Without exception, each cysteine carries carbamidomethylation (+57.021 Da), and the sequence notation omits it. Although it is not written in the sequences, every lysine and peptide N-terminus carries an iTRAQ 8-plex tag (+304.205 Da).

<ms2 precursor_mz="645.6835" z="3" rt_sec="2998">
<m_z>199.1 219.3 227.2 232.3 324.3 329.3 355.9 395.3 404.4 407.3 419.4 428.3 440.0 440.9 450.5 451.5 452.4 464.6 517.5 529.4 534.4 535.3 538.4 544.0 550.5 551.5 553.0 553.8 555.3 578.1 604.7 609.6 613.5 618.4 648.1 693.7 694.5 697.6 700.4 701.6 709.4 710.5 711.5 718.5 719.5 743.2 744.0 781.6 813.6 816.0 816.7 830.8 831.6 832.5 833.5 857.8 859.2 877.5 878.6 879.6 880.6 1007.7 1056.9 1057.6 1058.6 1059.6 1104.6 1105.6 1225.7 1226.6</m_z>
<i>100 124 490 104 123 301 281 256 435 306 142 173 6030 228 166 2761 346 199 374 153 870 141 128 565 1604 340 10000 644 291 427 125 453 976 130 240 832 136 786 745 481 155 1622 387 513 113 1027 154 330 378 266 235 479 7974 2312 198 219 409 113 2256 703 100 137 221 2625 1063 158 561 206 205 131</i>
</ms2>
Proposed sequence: NDPSLPEPACVK - very high, 99%
Modifications: only the fixed ones
Formula: C70[13C]14H139N21[15N]2O26S
Calculated mass: 1934.0393 Da
Backbone bonds with an ion: 9 of 11
Precursor neutral mass: 1934.029 Da
Annotated peaks: 451.5 -> y1, 550.5 -> y2, 710.5 -> y3, 355.9 -> y3^2, 781.6 -> y4, 878.6 -> y5, 440.0 -> y5^2, 1007.7 -> y6, 1104.6 -> y7, 553.0 -> y7^2, 609.6 -> y8^2, 534.4 -> b2, 718.5 -> b4, 831.6 -> b5, 1057.6 -> b7, 578.1 -> b8^2, 1225.7 -> b9, 693.7 -> b10^2, 743.2 -> b11^2, 544.0 -> y7-H2O^2, 700.4 -> b4-H2O, 813.6 -> b5-H2O, 613.5 -> b9^2 or b3-H2O, 452.4 -> y1 iso1, 535.3 -> b2 iso1, 551.5 -> y2 iso1, 711.5 -> y3 iso1, 719.5 -> b4 iso1, 832.5 -> b5 iso1, 879.6 -> y5 iso1, 1058.6 -> b7 iso1, 1105.6 -> y7 iso1, 1226.6 -> b9 iso1

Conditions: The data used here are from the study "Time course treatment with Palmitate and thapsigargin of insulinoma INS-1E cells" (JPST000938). The sample was prepared from Rattus rattus. Recorded for this sample: material: INS-1E insulinoma cells; strain: INS-1E. Proteins were cut into peptides with trypsin. Fragmentation: CID; instrument: LTQ Orbitrap Velos. Fragment masses are of low resolution, good to about 0.5 m/z.